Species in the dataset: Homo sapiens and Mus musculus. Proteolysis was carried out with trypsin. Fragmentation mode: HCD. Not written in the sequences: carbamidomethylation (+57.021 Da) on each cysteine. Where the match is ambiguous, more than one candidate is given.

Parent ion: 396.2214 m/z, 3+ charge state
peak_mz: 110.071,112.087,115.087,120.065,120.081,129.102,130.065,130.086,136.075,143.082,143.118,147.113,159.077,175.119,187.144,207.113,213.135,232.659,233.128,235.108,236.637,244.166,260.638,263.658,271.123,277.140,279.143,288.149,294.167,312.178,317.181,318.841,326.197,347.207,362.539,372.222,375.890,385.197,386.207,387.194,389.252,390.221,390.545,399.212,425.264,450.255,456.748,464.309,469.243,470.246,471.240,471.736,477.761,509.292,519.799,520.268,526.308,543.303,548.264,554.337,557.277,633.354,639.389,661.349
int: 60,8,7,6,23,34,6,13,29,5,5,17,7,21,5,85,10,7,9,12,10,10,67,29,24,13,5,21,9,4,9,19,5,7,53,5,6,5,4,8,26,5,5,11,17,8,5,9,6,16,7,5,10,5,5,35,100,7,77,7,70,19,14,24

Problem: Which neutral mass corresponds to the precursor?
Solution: It is 1185.642 Da, since (m/z − 1.00728) × 3 gives that value.

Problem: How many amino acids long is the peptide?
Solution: 9 residues.

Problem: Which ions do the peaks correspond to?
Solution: 120.065 y1, 389.252 y3, 526.308 y4, 263.658 y4++, 639.389 y5, 450.255 y7++, 288.149 b2, 385.197 b3, 548.264 b4, 661.349 b5, 477.761 b7++, 372.222 y3-NH3, 519.799 y8-NH3++, 271.123 b2-NH3, 469.243 b7-NH3++, 520.268 a4, 633.354 a5, 390.221 parent-H2O+++, 390.545 parent-NH3+++, 110.071 immonium H, 112.087 immonium R-NH3, 136.075 immonium Y

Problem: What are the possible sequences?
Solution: MRPYIHRLT
How sure: 99%

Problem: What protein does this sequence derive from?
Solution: Tenascin-R (Tnr, Q8BYI9, Mus musculus), residues 1340 to 1348.